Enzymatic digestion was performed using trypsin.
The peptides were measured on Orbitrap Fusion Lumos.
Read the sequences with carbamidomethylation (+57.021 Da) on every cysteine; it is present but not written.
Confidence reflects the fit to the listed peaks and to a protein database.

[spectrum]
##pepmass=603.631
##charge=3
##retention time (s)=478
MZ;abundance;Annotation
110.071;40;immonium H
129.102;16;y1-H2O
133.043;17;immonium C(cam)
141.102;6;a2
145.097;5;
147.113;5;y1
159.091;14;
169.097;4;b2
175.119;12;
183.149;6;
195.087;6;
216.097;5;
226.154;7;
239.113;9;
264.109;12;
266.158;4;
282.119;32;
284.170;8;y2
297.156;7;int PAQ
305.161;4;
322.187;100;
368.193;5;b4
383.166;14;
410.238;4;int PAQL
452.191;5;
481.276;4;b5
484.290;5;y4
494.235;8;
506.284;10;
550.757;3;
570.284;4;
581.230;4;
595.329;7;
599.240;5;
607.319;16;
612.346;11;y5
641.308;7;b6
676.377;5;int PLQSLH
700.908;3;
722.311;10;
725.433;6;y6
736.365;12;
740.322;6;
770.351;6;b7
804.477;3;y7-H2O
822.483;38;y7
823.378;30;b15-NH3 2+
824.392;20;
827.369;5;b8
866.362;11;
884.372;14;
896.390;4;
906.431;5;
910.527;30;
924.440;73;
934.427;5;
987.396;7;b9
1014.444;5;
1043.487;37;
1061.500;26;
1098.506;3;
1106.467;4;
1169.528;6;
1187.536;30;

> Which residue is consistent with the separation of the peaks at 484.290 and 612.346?
For a gap of 128.056, the match is glutamine (Q), with residue mass 128.059.

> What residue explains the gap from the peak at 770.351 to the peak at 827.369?
The interval measures 57.018 and matches glycine (G), residue mass 57.021.

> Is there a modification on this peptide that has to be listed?
No, none.

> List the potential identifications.
APAQLCEGCPLQSLHK
Reliability: confident, 98%
Close rivals: none

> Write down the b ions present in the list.
b2, b4, b5, b6, b7, b8 and b9.

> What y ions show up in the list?
y1, y2, y4, y5, y6 and y7.

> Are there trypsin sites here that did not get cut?
The peptide contains none.